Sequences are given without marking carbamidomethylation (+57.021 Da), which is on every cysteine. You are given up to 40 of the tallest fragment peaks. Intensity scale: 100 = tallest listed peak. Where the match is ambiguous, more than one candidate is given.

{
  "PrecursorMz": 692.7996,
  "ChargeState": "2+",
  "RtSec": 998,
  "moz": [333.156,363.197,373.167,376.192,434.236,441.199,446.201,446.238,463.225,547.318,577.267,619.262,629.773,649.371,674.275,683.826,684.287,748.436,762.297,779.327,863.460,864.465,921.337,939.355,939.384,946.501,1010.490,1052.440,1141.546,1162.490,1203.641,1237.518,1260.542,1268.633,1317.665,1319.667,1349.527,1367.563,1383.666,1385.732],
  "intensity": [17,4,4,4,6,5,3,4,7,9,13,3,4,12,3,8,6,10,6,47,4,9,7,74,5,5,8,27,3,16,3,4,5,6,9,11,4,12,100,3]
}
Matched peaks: y3 (376.192); y4 (463.225); y5 (577.267); y7 (779.327); y8 (939.355); y9 (1052.440); y11 (1237.518); y11(2+) (619.262); b3 (333.156); b4 (446.238); y4-17 (446.201); y7-17 (762.297); y8-18 (921.337); y10-18 (1162.490); parent-17(2+) (684.287)
Sequences that fit:
1) FGQLCSDNSSNR, probability 0.99
Modifications: only the fixed ones
Formula: C54H85N19O22S
Theoretical neutral mass: 1383.5837 Da
Mass error: +0.7 ppm
Bonds covered: 7 of 11
Further peaks fit a co-eluting peptide: DKEM[Oxidation]DVTIASTR, charge 2, m/z 691.33; its peaks: y3 (363.197); b3 (373.167); y4 (434.236); y5 (547.318)

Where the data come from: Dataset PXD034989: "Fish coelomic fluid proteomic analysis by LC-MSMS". The digesting enzyme was trypsin. Spectra were acquired on timsTOF Pro.